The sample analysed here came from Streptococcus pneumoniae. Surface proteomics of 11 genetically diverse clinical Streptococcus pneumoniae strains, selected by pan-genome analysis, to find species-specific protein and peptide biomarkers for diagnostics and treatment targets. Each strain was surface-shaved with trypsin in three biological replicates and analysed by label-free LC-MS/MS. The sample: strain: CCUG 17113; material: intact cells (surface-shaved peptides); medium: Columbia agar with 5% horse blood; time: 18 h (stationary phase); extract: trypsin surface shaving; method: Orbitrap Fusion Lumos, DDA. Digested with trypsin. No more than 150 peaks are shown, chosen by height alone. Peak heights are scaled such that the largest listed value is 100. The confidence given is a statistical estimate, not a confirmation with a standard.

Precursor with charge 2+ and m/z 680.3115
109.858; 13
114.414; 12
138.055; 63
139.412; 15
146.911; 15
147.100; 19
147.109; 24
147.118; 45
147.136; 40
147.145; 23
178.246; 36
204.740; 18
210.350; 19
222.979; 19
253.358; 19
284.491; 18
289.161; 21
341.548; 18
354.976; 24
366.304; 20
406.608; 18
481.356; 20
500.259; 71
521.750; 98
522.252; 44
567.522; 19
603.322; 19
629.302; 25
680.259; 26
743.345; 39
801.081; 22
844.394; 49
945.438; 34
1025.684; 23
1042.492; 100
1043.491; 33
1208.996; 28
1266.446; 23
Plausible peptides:
- ESTPTTNEPNNR: 0.99
PTMs: none
Error: +1.6 ppm
Explained intensity: 44%
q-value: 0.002
Peptide ends: one end was not made by the enzyme
Order not shown by the fragments: E1-T3, P9-N10, N11-R12
Labelled peaks: 289.161 = y2, 500.259 = y4, 629.302 = y5, 743.345 = y6, 844.394 = y7, 945.438 = y8, 1042.492 = y9, 521.750 = y9^2, 522.252 = y9^2 iso1, 1043.491 = y9 iso1